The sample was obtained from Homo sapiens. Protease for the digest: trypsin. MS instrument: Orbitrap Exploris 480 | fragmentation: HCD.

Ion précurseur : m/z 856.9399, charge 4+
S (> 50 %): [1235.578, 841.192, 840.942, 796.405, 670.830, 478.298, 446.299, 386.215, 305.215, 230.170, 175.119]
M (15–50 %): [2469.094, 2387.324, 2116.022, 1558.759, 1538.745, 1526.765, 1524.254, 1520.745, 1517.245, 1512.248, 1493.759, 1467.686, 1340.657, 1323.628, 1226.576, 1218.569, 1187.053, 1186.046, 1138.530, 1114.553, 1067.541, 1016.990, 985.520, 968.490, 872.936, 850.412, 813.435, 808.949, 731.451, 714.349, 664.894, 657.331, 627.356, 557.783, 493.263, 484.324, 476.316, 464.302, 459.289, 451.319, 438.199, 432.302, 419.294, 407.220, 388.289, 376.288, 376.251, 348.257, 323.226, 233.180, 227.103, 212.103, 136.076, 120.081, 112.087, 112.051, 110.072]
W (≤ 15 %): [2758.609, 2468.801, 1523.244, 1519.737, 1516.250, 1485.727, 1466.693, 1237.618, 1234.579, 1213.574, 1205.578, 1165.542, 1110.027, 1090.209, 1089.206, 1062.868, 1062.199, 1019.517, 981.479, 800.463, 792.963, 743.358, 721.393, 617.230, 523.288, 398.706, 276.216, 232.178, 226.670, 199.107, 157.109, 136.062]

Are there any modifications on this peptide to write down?
Yes. Modification list: a TMTpro tag on the N-terminus, oxidation on M2 and a TMTpro tag on K3.

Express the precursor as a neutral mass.
First m/z − 1.00728, then × 4: 3423.730 Da.

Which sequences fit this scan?
[TMTpro]-AM[Oxidation]K[TMTpro]PPGGESSNLFGSPEEATPSSRPNR
Confidence: 0.99
Lower-ranked matches: nothing close

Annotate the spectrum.
175.119	y1
840.942	b11++
1235.578	y24++
305.215	tag ion
670.830	y12++
796.405	y7-NH3
386.215	y3
478.298	b3++
376.251	b1
120.081	Imm-F
1187.053	y23++
1323.628	y12-NH3
1016.990	y19++
557.783	y10++
227.103	internal PE
493.263	y9++
407.220	y7++
348.257	a1
714.349	y13++
813.435	y7
212.103	internal PN
1226.576	y11-NH3
438.199	internal PPGGE
872.936	y16++
1340.657	y12
112.087	Imm-R-NH3
1138.530	y22++
968.490	y9-NH3
1467.686	y14-NH3
985.520	y9
1114.553	y10
459.289	b2-CH4SO
398.706	y7-NH3++
523.288	b2
1516.250	y26-H2O++
1466.693	y14-H2O
1110.027	y21++
199.107	internal TP
157.109	y1-H2O

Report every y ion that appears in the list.
y1, y3, y7, y9, y10, y12, y13, y16, y19, y21, y22, y23 and y24.